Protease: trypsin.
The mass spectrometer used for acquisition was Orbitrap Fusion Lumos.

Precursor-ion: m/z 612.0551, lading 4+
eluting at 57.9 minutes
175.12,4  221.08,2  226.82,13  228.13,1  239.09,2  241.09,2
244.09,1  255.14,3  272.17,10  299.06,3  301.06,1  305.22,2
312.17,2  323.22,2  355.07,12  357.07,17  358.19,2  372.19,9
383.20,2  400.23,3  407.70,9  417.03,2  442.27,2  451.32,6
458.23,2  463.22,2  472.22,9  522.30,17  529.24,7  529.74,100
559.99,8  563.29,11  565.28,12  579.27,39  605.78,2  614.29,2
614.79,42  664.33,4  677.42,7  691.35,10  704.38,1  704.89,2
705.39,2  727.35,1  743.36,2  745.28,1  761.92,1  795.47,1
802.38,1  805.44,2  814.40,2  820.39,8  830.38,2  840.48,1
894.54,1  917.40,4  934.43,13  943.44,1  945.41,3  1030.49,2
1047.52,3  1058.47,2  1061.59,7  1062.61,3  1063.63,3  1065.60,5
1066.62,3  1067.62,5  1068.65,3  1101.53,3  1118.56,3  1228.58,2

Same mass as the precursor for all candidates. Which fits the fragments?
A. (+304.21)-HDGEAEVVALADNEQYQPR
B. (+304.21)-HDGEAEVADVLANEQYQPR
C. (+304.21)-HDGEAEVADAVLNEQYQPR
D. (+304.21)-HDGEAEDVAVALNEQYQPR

Answer: D
A count of matched b and y ions gives 14 for A, 18 for B, 17 for C and 22 for D.

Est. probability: 99%
Identified fragments:
175.12  y1
272.17  y2
400.23  y3
563.29  y4
691.35  y5
820.39  y6
934.43  y7
1047.52  y8
1118.56  y9
442.27  b1
743.36  b4
372.19  b4^2+
814.40  b5
407.70  b5^2+
943.44  b6
472.22  b6^2+
1058.47  b7
529.74  b7^2+
579.27  b8^2+
1228.58  b9
614.79  b9^2+
664.33  b10^2+
255.14  y2-NH3
383.20  y3-NH3
802.38  y6-H2O
917.40  y7-NH3
1030.49  y8-NH3
1101.53  y9-NH3
463.22  b6-H2O^2+
605.78  b9-H2O^2+
228.13  internal-LN
244.09  internal-NE
305.22  tag ion